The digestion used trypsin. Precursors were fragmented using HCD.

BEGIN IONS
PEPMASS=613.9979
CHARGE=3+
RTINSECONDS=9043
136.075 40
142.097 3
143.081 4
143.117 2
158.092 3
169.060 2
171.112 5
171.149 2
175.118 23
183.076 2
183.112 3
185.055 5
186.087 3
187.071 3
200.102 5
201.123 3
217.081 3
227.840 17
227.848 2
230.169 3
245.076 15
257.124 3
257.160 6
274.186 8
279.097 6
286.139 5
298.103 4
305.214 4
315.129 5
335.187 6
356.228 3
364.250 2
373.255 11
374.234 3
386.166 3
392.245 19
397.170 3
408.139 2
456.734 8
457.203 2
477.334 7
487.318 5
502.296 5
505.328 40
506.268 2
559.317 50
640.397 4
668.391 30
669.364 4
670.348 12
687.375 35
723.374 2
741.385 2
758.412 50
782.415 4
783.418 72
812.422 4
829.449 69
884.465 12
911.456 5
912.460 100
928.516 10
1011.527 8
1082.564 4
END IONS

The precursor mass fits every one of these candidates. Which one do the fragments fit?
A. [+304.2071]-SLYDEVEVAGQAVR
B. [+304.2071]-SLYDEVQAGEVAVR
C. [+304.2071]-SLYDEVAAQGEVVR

C, that is, [+304.2071]-SLYDEVAAQGEVVR. Matches among the b and y ions: 10 for A, 10 for B and 16 for C.

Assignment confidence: 99%
Marked peaks:
  175.118 y1
  274.186 y2
  373.255 y3
  502.296 y4
  559.317 y5
  687.375 y6
  758.412 y7
  829.449 y8
  928.516 y9
  392.245 b1
  505.328 b2
  668.391 b3
  783.418 b4
  912.460 b5
  1011.527 b6
  1082.564 b7
  158.092 y1-NH3
  257.160 y2-NH3
  356.228 y3-NH3
  669.364 y6-H2O
  670.348 y6-NH3
  335.187 y6-H2O^2
  741.385 y7-NH3
  812.422 y8-NH3
  487.318 b2-H2O
  364.250 a1
  477.334 a2
  640.397 a3
  884.465 a5
  143.081 internal AA
  143.117 internal VA-CO
  169.060 internal GE-H2O
  171.112 internal VA
  186.087 internal QG
  187.071 internal GE
  200.102 internal AQ
  217.081 internal DE-CO
  245.076 internal DE
  257.124 internal AQG
  279.097 internal YD
  286.139 internal GEV
  315.129 internal QGE
  386.166 internal AQGE
  408.139 internal YDE
  136.075 immonium Y
  305.214 cleaved tag